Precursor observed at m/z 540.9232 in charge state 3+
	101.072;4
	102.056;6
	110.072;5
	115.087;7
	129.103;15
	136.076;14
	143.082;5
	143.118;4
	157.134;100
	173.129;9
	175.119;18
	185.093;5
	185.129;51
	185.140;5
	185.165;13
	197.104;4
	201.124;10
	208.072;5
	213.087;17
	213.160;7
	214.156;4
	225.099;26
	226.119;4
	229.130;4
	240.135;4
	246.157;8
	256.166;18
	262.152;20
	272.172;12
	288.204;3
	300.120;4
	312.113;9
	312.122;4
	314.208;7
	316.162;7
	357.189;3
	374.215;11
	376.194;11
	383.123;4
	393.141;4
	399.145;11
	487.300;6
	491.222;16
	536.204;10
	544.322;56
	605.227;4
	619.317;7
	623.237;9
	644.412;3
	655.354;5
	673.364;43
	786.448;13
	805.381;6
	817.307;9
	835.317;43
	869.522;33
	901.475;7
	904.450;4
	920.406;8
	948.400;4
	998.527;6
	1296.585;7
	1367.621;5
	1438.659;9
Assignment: SHC[+71.0371]HSPDIEGLQAR
How sure: 90%
Competing matches: none in contention
Mods: propionamide on C3; Share of listed intensity explained: 42%; Bonds covered: 12 of 13; Protein: FLYWCH-type zinc finger-containing protein 1 (Flywch1, Q8CI03); Organism: Mus musculus; Measured neutral mass: 1619.748 Da; Residues whose order the peaks leave open: S1-H2
Fragment ions:
101.072 imm Q
102.056 imm E
110.072 imm H
175.119 y(1)
197.104 a(2)
225.099 b(2)
229.130 y(2)-NH3
246.157 y(2)
300.120 internal SPD
312.122 b(5)^2+
357.189 y(3)-NH3
374.215 y(3)
399.145 b(3)
487.300 y(4)
536.204 b(4)
544.322 y(5)
605.227 b(5)-H2O
623.237 b(5)
655.354 y(6)-H2O
673.364 y(6)
786.448 y(7)
817.307 b(7)-H2O
835.317 b(7)
901.475 y(8)
920.406 a(8)
948.400 b(8)
998.527 y(9)

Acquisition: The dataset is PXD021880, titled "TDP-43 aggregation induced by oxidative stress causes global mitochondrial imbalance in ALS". The sample was obtained from Mus musculus. The digest was prepared with trypsin. The data come from Q Exactive HF. Peaks come from MaxQuant's processed lists, in which most multiply charged fragments are given as 1+.